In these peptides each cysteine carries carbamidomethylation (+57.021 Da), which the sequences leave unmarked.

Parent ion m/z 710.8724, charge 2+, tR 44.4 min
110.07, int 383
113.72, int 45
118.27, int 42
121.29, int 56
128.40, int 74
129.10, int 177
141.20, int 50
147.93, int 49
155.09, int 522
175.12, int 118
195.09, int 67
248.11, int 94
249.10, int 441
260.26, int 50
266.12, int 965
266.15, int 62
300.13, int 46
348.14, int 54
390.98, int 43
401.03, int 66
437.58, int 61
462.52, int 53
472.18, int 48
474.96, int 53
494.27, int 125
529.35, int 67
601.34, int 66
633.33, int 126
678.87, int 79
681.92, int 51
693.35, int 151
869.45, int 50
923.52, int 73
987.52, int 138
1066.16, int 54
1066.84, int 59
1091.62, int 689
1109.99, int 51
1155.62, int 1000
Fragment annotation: y1 (175.12) | y4 (529.35) | y8 (987.52) | y8^2+ (494.27) | y10 (1155.62) | b2 (266.12) | y10-CH4SO (1091.62) | y11-H2O^2+ (633.33) | b2-H2O (248.11) | b2-NH3 (249.10) | prec-CH4SO^2+ (678.87) | immonium H (110.07)
Proposed peptide: HQPAPVM(+15.99)DQLLR
Confidence: 90%
Mods: oxidation on M7 | Calculated monoisotopic mass: 1419.7293 Da | Precursor error: +0.7 ppm | Share of listed intensity explained: 66% | Bond coverage: 4 of 11 | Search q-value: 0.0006

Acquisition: In terms of species, the sample is from Marchantia polymorpha. Conditions of this sample: run type: fraction series; material: thallus with rhizoids; pooled conditions: Tak-1, Tak-2, Mpfer-1, Mpmri-1; extract: strong cation exchange fractionation; fraction: SCX fraction 8. The digesting enzyme was trypsin. Note that the data were acquired on Q Exactive Plus with HCD fragmentation.